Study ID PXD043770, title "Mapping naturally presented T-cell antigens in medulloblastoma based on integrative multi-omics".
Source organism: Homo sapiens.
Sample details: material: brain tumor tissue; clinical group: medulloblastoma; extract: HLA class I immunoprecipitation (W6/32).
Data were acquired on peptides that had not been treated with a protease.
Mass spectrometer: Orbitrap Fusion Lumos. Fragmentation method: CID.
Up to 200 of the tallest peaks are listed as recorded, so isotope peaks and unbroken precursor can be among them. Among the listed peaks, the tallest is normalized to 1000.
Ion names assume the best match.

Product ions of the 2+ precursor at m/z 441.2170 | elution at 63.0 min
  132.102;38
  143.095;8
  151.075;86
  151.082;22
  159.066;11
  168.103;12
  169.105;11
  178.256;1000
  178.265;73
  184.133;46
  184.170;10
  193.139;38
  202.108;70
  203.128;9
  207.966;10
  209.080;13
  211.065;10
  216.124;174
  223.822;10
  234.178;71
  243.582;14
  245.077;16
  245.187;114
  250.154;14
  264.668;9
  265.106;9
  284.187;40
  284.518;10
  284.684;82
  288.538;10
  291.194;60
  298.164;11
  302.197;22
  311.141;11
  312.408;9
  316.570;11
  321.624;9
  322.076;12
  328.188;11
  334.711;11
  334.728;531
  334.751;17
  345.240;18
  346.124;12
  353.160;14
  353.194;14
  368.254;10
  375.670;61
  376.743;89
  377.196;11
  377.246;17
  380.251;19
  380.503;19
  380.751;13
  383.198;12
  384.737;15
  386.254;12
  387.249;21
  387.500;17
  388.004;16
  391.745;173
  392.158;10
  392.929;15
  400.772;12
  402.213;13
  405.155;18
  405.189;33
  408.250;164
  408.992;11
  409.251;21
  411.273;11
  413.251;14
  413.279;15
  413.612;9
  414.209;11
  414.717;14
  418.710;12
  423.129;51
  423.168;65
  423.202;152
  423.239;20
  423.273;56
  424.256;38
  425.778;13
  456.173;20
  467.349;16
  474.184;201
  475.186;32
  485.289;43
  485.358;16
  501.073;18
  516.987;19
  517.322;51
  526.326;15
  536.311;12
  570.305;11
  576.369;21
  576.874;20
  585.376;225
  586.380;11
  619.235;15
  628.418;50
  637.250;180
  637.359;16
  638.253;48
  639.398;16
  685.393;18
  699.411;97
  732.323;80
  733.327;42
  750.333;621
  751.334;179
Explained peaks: 132.102 is y1; 245.187 is y2; 408.250 is y3; 536.311 is y5; 637.359 is y6; 245.077 is b2; 346.124 is b3; 474.184 is b5; 637.250 is b6; 750.333 is b7; 456.173 is b5-18; 619.235 is b6-18; 732.323 is b7-18; 409.251 is y3 iso1; 475.186 is b5 iso1; 638.253 is b6 iso1; 733.327 is b7-18 iso1; 751.334 is b7 iso1
Best hit: DETGAYLI
Est. probability: 0.99
Other possibilities: none found
Molecular formula: C39H60N8O15; Calculated monoisotopic mass: 880.4178 Da; Error: +1.9 ppm; Intensity explained: 29%; Precursor neutral mass: 880.419 Da; Stretches of unproven order: D1-E2, G4-A5